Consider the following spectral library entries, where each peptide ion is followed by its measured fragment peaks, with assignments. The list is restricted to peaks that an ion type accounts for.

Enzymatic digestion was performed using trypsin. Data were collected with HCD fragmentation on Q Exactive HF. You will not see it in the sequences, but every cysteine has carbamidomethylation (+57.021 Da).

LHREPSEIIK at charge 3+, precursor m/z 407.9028
110.07 259 immonium H
112.09 80 immonium R-NH3
129.10 999 y_1-H2O
130.09 526 y_1-NH3
147.11 896 y_1
251.15 87 b_2
260.20 161 y_2
370.21 175 y_9^3
416.21 64 b_7-H2O^2
425.22 368 b_7^2
472.75 784 b_8-H2O^2
481.76 62 b_8^2
486.28 86 y_8^2
554.81 323 y_9^2
589.36 95 y_5
821.43 105 a_7
849.42 603 b_7
962.50 178 b_8
Match confidence: 99%

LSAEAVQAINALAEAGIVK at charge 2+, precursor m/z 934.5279
129.10 782 y_1-H2O
147.11 665 y_1
173.13 489 a_2
183.11 333 b_2-H2O
201.13 656 b_2
246.18 365 y_2
254.15 575 b_3-H2O
383.19 349 b_4-H2O
454.23 353 b_5-H2O
472.24 486 b_5
484.27 350 y_10-H2O^2
571.31 328 b_6
687.41 405 y_7
770.40 304 b_8
985.56 835 y_10
1098.65 712 y_11
1169.70 701 y_12
1280.73 299 y_13-NH3
1297.76 999 y_13
Match confidence: 99%

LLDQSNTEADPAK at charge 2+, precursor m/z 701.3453
129.10 46 y_1-H2O
130.09 21 y_1-NH3
141.10 17 internal-PA-CO
147.11 123 y_1
169.10 32 internal-PA
188.10 15 internal-QS-CO
198.09 19 internal-QS-H2O
199.18 999 a_2
201.13 25 y_2-NH3
216.10 44 internal-QS
218.15 75 y_2
227.18 330 b_2
229.12 57 internal-LD
244.09 156 internal-DQ
284.13 14 internal-ADP
297.19 43 y_3-H2O
303.13 14 internal-SNT
313.12 33 internal-DQS-H2O
315.20 872 y_3
330.14 14 internal-QSN
331.12 33 internal-DQS
342.20 140 b_3
357.18 50 y_7-H2O^2
412.22 21 y_4-H2O
430.23 143 y_4
470.26 19 b_4
501.27 176 y_5
521.75 43 y_10-H2O^2
579.75 15 y_11-NH3^2
612.30 20 y_6-H2O
630.31 131 y_6
644.80 14 y_12^2
713.35 21 y_7-H2O
731.36 183 y_7
828.37 37 y_8-NH3
845.40 233 y_8
914.43 34 y_9-H2O
915.41 56 y_9-NH3
932.43 550 y_9
1042.48 30 y_10-H2O
1043.46 160 y_10-NH3
1060.49 155 y_10
1087.49 13 b_10
1157.51 54 y_11-H2O
1158.49 107 y_11-NH3
1175.52 673 y_11
1271.57 16 y_12-NH3
1288.59 72 y_12
Match confidence: 99%